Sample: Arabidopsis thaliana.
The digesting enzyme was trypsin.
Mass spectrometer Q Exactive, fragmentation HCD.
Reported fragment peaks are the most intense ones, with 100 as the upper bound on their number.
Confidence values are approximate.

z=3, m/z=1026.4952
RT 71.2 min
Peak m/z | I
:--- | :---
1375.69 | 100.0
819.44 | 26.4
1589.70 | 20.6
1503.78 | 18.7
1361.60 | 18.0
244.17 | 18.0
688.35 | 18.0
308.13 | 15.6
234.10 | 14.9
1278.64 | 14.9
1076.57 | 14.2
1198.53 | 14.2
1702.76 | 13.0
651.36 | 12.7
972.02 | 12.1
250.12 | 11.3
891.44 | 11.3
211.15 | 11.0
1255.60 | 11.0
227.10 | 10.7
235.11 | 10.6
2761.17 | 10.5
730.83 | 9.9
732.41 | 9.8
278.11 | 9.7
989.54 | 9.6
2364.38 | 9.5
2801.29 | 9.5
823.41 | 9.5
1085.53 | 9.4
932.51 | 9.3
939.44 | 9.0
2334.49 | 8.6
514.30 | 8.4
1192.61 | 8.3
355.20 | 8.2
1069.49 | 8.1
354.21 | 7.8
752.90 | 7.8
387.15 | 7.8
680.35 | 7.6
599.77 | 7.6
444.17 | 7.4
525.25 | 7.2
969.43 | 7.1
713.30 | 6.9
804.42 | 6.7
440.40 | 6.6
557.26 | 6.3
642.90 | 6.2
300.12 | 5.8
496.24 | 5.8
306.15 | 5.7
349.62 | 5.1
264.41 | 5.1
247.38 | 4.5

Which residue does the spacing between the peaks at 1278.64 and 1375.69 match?
The difference is 97.05, which corresponds to proline (P), residue mass 97.05.

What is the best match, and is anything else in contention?
SGYFN[Deamidated]EKLEEYVEIPSDSGISFNVQPK [very likely, 90%]

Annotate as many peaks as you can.
int. IP: 211.15
int. SF: 235.11
y2: 244.17
int. PSD: 300.12
b3: 308.13
y3-H2O: 354.21
y3-NH3: 355.20
int. PSDS: 387.15
int. PSDSG: 444.17
int. PSDSGI: 557.26
b10 2+: 599.77
y13 2+: 688.35
b12 2+: 730.83
y6: 732.41
y7: 819.44
y8: 932.51
y9: 989.54
b9: 1069.49
y10: 1076.57
b10: 1198.53
y12: 1278.64
b11: 1361.60
y13: 1375.69
b13: 1589.70
b14: 1702.76

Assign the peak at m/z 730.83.
The peak at m/z 730.83 is the ion b12 2+, which here means the first 12 residues (SGYFNEKLEEYV), charge 2+.

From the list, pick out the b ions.
b3, b9, b10, b11, b12, b13 and b14.

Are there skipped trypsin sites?
The count is 1, after K7.